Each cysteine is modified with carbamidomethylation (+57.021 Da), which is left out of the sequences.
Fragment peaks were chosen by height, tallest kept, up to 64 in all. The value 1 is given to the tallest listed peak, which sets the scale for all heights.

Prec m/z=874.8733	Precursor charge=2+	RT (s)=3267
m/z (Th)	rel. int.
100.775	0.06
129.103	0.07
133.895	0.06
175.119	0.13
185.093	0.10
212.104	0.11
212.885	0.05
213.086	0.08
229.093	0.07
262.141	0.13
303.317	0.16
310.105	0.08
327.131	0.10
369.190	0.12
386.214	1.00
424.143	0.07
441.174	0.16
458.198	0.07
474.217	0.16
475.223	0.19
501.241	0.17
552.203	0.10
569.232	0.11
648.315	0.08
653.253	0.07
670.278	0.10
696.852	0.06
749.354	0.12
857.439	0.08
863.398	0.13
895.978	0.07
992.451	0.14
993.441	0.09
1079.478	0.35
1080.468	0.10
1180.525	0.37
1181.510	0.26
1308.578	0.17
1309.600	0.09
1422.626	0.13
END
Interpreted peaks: 175.12 = y1, 185.09 = a2, 212.10 = int PN, 213.09 = b2, 229.09 = int NN, 310.11 = b3-NH3, 327.13 = b3, 369.19 = y3-NH3, 386.21 = y3, 424.14 = b4-NH3, 441.17 = b4, 458.20 = int NNQT, 501.24 = y4, 552.20 = b5-NH3, 569.23 = b5, 648.32 = y5, 653.25 = b6-NH3, 670.28 = b6, 749.35 = y6, 863.40 = y7, 992.45 = y8, 1079.48 = y9, 1180.53 = y10, 1308.58 = y11, 1422.63 = y12
Peptide call: DPNNQTSENTFDPNR (confidence 0.99)
Modified residues: none
Mass error: -4.4 ppm
Cleavages seen: 12 of 14
Measured neutral mass: 1747.732 Da

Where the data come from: Enzymatic digestion was performed using trypsin. Precursor fragmentation: HCD.